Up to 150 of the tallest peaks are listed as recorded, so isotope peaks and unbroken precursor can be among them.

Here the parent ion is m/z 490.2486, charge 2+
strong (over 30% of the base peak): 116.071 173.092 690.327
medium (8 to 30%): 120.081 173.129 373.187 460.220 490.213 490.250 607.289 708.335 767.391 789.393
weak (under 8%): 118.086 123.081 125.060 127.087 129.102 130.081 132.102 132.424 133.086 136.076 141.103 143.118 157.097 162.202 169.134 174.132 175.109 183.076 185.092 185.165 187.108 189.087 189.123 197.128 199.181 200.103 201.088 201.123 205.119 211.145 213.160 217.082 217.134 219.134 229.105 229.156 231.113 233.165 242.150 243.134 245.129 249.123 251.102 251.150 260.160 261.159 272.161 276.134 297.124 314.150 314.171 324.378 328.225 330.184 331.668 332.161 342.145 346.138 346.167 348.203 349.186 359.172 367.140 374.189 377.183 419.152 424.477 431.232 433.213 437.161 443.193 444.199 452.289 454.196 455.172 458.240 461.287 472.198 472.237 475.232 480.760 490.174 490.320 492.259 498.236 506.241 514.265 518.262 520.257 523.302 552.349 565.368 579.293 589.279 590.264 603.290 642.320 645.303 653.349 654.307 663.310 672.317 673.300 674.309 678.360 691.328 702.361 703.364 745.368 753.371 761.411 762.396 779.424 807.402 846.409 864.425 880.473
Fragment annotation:
y1 116.071
y2 173.092
y3 272.161
b2 185.092
b3 332.161
b4 460.220
b5 607.289
b6 708.335
b7 807.402
b8 864.425
b3-H2O 314.150
b4-NH3 443.193
b5-H2O 589.279
b5-NH3 590.264
b6-H2O 690.327
b7-H2O 789.393
b8-H2O 846.409
a2 157.097
a5 579.293
p^2 490.250
internal-TV-CO 173.129
internal-TV 201.123
internal-PF-CO 217.134
internal-FT-H2O 231.113
internal-PF 245.129
internal-FT 249.123
internal-FQ 276.134
internal-QFT-H2O 359.172
internal-PFQ 373.187
internal-QFT 377.183
internal-PFQF 520.257
imm. F 120.081
internal-TV-CO+i 174.132
internal-PFQ+i 374.189
b4-NH3+i 444.199
b6-H2O+i 691.328
Candidates, best first:
1. SPFQFTVGP: 99%
Modified residues: none
Formula: C47H66N10O13
Calculated monoisotopic mass: 978.4811 Da
Explained intensity: 58%
Bond coverage: 7 of 8
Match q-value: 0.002
Order taken from the database: S1-P2

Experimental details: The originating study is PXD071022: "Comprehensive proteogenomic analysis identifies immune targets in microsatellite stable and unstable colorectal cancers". This sample is of Homo sapiens origin. Conditions of this sample: material: primary tumor tissue (large intestine); clinical group: mucinous adenocarcinoma; extract: HLA class I peptides (W6/32 immunoprecipitation). Protease digestion: not performed. Mass spectrometer used: Orbitrap Ascend.